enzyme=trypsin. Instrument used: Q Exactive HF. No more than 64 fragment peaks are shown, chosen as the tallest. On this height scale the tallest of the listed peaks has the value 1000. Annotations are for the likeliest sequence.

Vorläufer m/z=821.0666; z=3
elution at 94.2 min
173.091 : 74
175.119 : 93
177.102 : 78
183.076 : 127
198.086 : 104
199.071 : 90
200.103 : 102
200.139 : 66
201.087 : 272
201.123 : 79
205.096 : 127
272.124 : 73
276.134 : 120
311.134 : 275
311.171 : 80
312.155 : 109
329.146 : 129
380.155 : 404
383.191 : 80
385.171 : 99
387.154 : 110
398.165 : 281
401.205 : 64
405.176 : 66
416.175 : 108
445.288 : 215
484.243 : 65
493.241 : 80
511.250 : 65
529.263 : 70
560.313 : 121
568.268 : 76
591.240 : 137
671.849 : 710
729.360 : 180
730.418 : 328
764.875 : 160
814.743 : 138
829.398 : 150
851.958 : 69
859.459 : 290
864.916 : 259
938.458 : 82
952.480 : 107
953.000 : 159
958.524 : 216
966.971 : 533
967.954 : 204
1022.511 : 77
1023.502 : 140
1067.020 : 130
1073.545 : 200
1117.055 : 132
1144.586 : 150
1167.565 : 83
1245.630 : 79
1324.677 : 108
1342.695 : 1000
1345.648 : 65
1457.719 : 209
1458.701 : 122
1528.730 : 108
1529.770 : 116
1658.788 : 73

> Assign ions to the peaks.
y4 = 445.288 | y5 +D = 560.313 | y7 +GL = 730.418 | y8 +E = 859.459 | y9 +V = 958.524 | y10 +D = 1073.545 | y11 +A = 1144.586 | y12 +T = 1245.630 | y13 +P = 1342.695 | y13^2 = 671.849 | y14 +D = 1457.719 | y14^2 = 729.360 | y15 +A = 1528.730 | y15^2 = 764.875 | y16^2 +E = 829.398 | y17^2 +A = 864.916 | y18^2 +F = 938.458 | y19^2 +G = 966.971 | y20^2 +L = 1023.502 | y21^2 +S = 1067.020 | b2 +EA = 201.087 | b3 +Q = 329.146 | b4 +S = 416.175 | b5 +L = 529.263 | y13-H2O = 1324.677 | b2-H2O = 183.076 | b3-H2O = 311.134 | b4-H2O = 398.165 | b5-H2O = 511.250 | b6-H2O = 568.268 | a2 = 173.091 | GF-CO internal = 177.102 | AQ internal = 200.103 | SL internal = 201.123 | GF internal = 205.096 | AEA internal = 272.124 | GFA internal = 276.134 | ADPT internal = 385.171 | GFAE internal = 405.176

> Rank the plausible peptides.
EAQSLGFAEADPTADVEGLDAARK, 99%